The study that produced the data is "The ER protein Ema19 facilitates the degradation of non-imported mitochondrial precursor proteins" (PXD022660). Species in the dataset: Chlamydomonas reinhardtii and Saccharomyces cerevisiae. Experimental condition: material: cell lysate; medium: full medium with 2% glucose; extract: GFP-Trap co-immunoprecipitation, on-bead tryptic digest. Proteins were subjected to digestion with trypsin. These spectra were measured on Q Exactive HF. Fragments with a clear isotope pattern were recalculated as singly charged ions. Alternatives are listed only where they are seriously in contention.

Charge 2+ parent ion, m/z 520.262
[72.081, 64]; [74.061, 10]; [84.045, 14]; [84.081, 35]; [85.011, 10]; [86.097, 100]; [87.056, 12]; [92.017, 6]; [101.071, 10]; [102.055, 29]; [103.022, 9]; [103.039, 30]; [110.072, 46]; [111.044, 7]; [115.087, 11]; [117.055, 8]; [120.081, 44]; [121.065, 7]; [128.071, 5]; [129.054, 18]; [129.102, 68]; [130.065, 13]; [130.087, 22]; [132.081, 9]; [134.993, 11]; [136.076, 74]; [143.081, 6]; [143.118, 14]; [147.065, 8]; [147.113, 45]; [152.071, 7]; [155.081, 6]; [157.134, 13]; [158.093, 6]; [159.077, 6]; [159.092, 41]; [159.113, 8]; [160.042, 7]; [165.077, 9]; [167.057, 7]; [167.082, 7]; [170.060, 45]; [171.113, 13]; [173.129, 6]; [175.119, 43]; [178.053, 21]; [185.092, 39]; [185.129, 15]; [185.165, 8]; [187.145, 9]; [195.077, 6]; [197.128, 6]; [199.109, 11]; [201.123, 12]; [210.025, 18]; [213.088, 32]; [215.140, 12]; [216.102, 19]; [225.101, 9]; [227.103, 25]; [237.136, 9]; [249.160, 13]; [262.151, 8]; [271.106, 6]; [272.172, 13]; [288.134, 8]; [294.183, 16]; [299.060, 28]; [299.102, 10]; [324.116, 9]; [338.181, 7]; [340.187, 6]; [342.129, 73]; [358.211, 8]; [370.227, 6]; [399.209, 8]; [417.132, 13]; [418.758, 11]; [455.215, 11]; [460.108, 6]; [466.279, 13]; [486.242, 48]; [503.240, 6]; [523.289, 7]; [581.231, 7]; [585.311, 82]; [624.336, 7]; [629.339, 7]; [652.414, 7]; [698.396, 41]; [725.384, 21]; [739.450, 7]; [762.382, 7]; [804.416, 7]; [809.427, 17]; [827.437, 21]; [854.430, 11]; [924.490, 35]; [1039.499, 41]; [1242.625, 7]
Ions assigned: {"imm. L/I": 86.097, "y5": 585.311, "b3": 342.129, "imm. V": 72.081, "y4": 486.242, "imm. H": 110.072, "y1": 175.119, "y6": 698.396, "a2": 185.092, "y8": 924.490, "b2": 213.088, "imm. E": 102.055, "y7": 827.437, "y7-H2O": 809.427, "imm. E-H2O": 84.045, "b4": 455.215, "b3-H2O": 324.116, "y2": 262.151, "y3": 399.209, "internal PEI": 340.187, "b2-H2O": 195.077, "y1-NH3": 158.093}
Candidate sequences: {"DPEIVSHSR": "99%"}
Modified residues: none
Bonds covered: 8 of 8
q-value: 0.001
From protein: Elongation factor 3A (YEF3, P16521)
Protein positions: 885-893
Protein's organism: Saccharomyces cerevisiae
Peptide ends: one end was not made by the enzyme
Order not fixed by the main ion series: none